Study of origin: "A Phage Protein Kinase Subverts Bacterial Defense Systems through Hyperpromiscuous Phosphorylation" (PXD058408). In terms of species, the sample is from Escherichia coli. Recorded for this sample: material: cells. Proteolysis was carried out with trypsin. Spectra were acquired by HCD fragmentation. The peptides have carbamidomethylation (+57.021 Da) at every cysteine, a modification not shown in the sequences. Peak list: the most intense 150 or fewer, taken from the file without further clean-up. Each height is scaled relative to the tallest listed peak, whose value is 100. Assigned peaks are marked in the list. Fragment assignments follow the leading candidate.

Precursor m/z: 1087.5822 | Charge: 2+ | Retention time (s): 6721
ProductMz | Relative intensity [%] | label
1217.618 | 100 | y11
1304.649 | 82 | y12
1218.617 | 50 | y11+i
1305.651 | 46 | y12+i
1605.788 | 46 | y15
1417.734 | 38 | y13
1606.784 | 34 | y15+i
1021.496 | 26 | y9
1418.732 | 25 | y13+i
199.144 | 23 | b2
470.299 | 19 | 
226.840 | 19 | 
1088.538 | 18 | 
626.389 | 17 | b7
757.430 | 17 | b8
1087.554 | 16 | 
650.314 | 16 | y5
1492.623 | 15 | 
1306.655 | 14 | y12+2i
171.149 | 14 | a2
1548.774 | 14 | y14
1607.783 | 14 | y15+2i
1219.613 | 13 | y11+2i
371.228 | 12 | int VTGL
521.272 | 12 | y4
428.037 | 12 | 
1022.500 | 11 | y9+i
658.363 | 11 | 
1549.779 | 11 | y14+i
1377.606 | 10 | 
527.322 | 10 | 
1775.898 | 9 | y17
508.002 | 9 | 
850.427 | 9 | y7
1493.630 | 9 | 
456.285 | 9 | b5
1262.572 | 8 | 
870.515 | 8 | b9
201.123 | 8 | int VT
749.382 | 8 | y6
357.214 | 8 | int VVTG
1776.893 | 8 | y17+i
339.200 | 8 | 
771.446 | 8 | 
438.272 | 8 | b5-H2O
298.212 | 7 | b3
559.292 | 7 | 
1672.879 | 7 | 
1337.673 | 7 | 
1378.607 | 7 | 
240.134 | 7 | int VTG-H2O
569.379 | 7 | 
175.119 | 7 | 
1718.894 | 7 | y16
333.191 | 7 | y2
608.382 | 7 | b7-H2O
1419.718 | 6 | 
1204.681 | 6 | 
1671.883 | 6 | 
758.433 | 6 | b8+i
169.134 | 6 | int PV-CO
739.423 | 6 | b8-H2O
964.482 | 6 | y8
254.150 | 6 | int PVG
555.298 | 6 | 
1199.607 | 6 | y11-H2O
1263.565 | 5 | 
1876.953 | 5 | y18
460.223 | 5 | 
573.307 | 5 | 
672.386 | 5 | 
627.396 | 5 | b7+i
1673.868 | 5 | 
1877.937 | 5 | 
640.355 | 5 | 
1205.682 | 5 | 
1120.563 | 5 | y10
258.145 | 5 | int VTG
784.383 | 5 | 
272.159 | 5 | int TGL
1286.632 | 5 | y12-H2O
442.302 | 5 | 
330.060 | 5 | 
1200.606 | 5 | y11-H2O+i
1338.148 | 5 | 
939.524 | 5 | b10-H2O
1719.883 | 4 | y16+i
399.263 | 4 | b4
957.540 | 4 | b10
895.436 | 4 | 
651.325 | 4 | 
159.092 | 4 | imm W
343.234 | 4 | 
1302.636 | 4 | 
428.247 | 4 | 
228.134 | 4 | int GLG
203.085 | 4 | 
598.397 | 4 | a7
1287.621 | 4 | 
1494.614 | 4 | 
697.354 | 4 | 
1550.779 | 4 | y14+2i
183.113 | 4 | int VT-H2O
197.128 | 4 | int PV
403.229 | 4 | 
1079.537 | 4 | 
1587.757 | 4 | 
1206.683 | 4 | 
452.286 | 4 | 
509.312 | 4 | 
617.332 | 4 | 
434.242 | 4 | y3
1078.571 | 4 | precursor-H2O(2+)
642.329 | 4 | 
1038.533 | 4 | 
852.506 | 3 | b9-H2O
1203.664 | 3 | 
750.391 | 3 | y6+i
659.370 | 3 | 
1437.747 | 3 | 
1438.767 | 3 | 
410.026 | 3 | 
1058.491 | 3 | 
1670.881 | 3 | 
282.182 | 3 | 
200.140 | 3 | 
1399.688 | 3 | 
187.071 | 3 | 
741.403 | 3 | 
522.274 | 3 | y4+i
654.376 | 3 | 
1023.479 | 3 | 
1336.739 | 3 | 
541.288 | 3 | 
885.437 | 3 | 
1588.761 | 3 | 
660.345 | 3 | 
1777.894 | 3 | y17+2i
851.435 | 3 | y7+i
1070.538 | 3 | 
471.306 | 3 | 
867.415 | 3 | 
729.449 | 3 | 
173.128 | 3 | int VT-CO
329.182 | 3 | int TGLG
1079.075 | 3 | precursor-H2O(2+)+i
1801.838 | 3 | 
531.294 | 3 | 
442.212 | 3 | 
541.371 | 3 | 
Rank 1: VVVTGLGMLSPVGNTVESTWK - secure, 99%
Elemental formula: C97H160N24O30S
Theoretical neutral mass: 2173.1453 Da
Bond coverage: 18 of 20
Organism: Escherichia coli
Order not fixed by the main ion series: W20-K21